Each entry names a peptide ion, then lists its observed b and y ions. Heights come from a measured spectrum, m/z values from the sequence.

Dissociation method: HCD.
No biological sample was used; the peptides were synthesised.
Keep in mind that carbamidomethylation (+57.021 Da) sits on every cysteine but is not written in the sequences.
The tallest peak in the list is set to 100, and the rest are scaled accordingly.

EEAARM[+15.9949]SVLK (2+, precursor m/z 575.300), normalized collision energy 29
147.113 100 y1
259.092 16 b2
260.197 71 y2
330.130 4 b3
359.265 5 y3
396.171 8 b7++
410.739 2 y7++
445.705 14 b8++
446.258 35 y8++
502.247 5 b9++
510.779 34 y9++
557.268 14 b5
593.333 4 y5
704.303 1 b6
749.434 4 y6
791.335 14 b7
820.471 6 y7
890.404 91 b8
891.508 9 y8
1003.488 89 b9

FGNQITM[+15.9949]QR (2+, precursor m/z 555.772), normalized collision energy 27
175.119 6 y1
205.097 11 b2
303.178 11 y2
319.140 16 b3
396.705 3 y6++
447.199 22 b4
450.213 16 y3
453.727 13 y7++
482.237 5 y8++
551.261 100 y4
560.283 10 b5
661.330 1 b6
664.345 55 y5
792.403 20 y6
808.366 2 b7
906.446 6 y7
963.468 13 y8

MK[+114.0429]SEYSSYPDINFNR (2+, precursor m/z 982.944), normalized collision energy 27
175.119 4 y1
289.162 5 y2
374.186 27 b2
436.230 7 y3
461.218 13 b3
550.273 24 y4
590.260 7 b4
663.357 22 y5
753.324 16 b5
778.384 5 y6
840.356 10 b6
875.437 100 y7
917.424 8 y14++
927.388 8 b7
1038.500 28 y8
1090.451 25 b8
1125.532 33 y9
1212.564 49 y10
1302.531 3 b10
1375.628 34 y11
1415.615 5 b11
1504.670 11 y12
1529.658 2 b12
1591.702 56 y13

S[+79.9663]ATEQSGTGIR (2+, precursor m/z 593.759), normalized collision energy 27
175.119 18 y1
239.043 8 b2
340.090 16 b3
345.224 18 y3
474.741 12 y9++
503.294 47 y5
590.326 95 y6
718.384 100 y7
847.427 68 y8
948.474 21 y9

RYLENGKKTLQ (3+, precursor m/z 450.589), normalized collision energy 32
147.076 100 y1
260.160 4 y2
320.172 24 b2
431.233 13 b7++
433.256 55 b3
489.303 10 y4
495.280 8 b8++
545.804 15 b9++
562.298 43 b4
602.346 23 b10++
676.341 11 b5
733.363 12 b6
861.458 19 b7

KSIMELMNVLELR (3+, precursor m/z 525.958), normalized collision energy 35
175.119 23 y1
216.134 1 b2
265.668 4 y4++
288.203 41 y2
329.218 4 b3
417.246 52 y3
460.259 6 b4
523.772 2 b9++
530.330 100 y4
589.301 24 b5
629.398 26 y5
702.385 49 b6
743.441 47 y6
833.426 17 b7
874.482 5 y7
947.469 18 b8
1046.537 3 b9

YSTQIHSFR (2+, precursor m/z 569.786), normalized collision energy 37
175.119 26 y1
251.103 20 b2
273.643 16 y4++
322.187 10 y2
330.185 6 y5++
352.150 2 b3
394.214 3 y6++
409.219 50 y3
444.738 8 y7++
480.209 4 b4
488.254 8 y8++
546.278 100 y4
593.293 2 b5
659.362 59 y5
787.421 29 y6
888.469 37 y7
975.501 30 y8